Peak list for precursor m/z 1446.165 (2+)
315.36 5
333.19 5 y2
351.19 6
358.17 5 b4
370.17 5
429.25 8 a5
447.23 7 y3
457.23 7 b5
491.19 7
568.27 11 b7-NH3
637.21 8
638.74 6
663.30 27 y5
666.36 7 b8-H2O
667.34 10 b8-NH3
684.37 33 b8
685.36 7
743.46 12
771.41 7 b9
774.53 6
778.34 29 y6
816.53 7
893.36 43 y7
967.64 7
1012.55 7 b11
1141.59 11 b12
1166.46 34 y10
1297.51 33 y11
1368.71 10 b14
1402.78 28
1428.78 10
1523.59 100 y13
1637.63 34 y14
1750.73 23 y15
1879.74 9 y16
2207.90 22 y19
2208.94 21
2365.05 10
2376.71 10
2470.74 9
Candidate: SGVNVAGVSLQELNPEMGTDN(+0.98)DSENWK
Assignment confidence: 0.99
Backbone bonds with an ion: 15 of 26; Protein: L-lactate dehydrogenase B chain (LDHB, P07195); Measured neutral mass: 2890.315 Da; Order not fixed by the main ion series: S1-N4, A6-V8, L10-Q11, P15-E16, G18-D20, S23-E24, W26-K27

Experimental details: Sampled organism(s): Homo sapiens. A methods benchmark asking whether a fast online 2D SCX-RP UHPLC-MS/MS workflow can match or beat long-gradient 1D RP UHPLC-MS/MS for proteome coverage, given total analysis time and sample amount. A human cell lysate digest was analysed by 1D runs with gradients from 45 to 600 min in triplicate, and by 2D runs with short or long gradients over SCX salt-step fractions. The sample: material: cell lysate tryptic digest; method: 1D RP UHPLC-MS/MS, 480 min gradient. The fragments were produced by HCD.